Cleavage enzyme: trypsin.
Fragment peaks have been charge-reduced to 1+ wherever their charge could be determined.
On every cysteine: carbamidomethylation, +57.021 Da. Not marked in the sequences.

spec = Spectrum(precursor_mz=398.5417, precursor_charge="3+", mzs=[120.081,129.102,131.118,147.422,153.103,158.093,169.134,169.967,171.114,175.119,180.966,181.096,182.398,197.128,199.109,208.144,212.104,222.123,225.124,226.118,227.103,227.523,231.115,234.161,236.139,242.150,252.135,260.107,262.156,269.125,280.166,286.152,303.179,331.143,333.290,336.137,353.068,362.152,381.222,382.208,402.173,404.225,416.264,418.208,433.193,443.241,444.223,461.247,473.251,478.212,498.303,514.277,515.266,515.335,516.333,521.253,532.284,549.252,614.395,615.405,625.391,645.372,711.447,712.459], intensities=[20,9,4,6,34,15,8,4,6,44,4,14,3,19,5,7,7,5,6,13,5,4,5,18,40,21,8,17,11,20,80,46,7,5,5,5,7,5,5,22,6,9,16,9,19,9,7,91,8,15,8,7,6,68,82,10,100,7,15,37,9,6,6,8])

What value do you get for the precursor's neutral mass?
The calculation (m/z − 1.00728) × 3 returns 1192.603 Da.

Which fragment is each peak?
175.119 y1; 303.179 y2; 404.225 y3; 461.247 y4; 532.284 y5; 645.372 y6; 336.137 b3; 478.212 b5; 549.252 b6; 158.093 y1-17; 286.152 y2-17; 443.241 y4-18; 444.223 y4-17; 222.123 y4-18^2; 514.277 y5-18; 521.253 a6; 242.150 internal-LAG; 260.107 internal-GMA; 331.143 internal-GMAA; 120.081 imm(F)

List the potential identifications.
FGMAAALAGTQR
Conf.: 99%

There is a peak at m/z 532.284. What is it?
The identity of the m/z 532.284 peak is y5: the last 5 residues (AGTQR), charge 1+.

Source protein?
Very long-chain specific acyl-CoA dehydrogenase, mitochondrial (LOC118278275, A0A9R0DHH9, Spodoptera frugiperda), residues 315 to 326 (not unique: other genes encoding it, 2).

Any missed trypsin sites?
Missed sites: 0.

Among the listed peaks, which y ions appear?
y1, y2, y3, y4, y5 and y6.